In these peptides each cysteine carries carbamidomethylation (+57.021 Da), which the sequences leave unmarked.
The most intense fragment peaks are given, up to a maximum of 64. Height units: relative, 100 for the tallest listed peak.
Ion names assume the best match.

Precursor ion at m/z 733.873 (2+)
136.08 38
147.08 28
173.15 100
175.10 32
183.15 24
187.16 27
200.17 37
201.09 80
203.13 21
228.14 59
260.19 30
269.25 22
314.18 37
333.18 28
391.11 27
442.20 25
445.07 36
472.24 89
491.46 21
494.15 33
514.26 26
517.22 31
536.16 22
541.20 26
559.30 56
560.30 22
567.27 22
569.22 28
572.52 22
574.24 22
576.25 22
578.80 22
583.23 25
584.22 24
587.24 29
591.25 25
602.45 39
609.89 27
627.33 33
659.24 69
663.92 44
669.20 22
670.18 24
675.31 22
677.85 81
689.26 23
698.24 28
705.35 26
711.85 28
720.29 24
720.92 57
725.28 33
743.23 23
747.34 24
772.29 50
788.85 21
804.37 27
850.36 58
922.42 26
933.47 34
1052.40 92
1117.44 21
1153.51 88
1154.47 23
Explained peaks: y1 +K 147.08, y2 +L 260.19, y4 +PD 472.24, y5 +S 559.30, y7 +YQ 850.36, y9 +SD 1052.40, y10 +T 1153.51, b2 +SI 201.09, b3 +I 314.18, y5-H2O 541.20, b2-H2O 183.15, a2 173.15, immonium Y 136.08, y5 iso1 560.30, y10 iso1 1154.47
Top candidate: SIITSDYQSPDLK (0.99)
Modifications: none
Explained intensity: 35%
Backbone bonds with an ion: 8 of 12
Source protein: Undecaprenyl-diphosphatase (uppP, Q10VH5)
Measured neutral mass: 1465.731 Da
Stretches of unproven order: S1-I2, S5-D6, Y7-Q8, P10-D11

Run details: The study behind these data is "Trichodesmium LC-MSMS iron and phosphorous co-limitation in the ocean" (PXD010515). Species: Trichodesmium erythraeum IMS101. Recorded for this sample: strain: IMS101. Proteins were subjected to digestion with trypsin. Instrument: Orbitrap Fusion. Fragment tolerance: 0.5 m/z.